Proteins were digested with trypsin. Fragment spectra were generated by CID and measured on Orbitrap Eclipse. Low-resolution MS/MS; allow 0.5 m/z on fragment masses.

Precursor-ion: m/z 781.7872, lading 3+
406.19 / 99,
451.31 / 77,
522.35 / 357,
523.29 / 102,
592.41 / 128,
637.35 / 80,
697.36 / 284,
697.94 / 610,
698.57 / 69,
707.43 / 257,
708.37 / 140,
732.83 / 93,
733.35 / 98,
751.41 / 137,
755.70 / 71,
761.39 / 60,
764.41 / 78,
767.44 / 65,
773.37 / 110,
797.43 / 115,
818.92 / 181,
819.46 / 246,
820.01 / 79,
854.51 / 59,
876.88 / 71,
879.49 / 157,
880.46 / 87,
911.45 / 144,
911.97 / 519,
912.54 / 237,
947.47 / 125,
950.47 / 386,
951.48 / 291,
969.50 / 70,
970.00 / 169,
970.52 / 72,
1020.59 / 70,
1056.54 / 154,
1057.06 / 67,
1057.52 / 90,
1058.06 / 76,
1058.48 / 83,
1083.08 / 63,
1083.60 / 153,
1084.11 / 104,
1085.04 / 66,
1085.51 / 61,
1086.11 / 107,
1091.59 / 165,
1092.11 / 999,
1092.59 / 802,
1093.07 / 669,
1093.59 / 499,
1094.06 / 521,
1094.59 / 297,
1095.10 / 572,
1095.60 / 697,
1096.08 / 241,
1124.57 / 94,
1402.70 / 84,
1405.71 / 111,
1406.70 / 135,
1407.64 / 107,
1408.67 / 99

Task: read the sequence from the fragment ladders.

Since the precursor at m/z 781.7872 has charge 3+, its neutral mass is 2342.340 Da.

y series, read from the C-terminus, beginning at water plus a proton (19.018):
y1 451.31: +432.29 = K(+304.21)
y2 522.35: +71.04 = A
y3 637.35: +115.00 = D
y4 751.41: +114.06 = N
Subtract the last y ion from the whole peptide (MH+): 1591.94 = a gap that this step does not resolve

From the N-terminus, the b series, with one proton (1.007) as its origin:
b1 406.19: +405.18 = T with the terminal +304.21
b2 592.41: +186.22 = W
b3 707.43: +115.02 = D
b5 879.49: +172.06 = possibly A + T, or D + G (order not shown)
b6 950.47: +70.98 = A

Across the two ladders, b 950.47 to the complement of y 751.41: 642.47 = a gap that this step does not resolve

These singly charged ions give only part of the sequence: [TMTpro]-TWD(172.06 Da)A(642.47 Da)NDAK[TMTpro].

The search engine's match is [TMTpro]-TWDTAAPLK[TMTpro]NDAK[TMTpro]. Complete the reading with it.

172.06: TA, 172.085 by calculation
642.47: PLK[TMTpro], 642.439 by calculation
Peptide mass: 2342.342 Da (calculated).

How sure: 99%
Annotation: 697.94 y7++ | 911.97 b11++ | 950.47 b6 | 522.35 y2 | 951.48 b6 13C | 707.43 b3 | 819.46 y10++ | 970.00 y12++ | 879.49 b5 | 708.37 b3 13C | 751.41 y4 | 592.41 b2 | 947.47 b12++ | 797.43 b9++ | 523.29 y2 13C | 406.19 b1 | 732.83 y8++ | 880.46 b5 13C | 637.35 y3 | 451.31 y1 | 876.88 y11++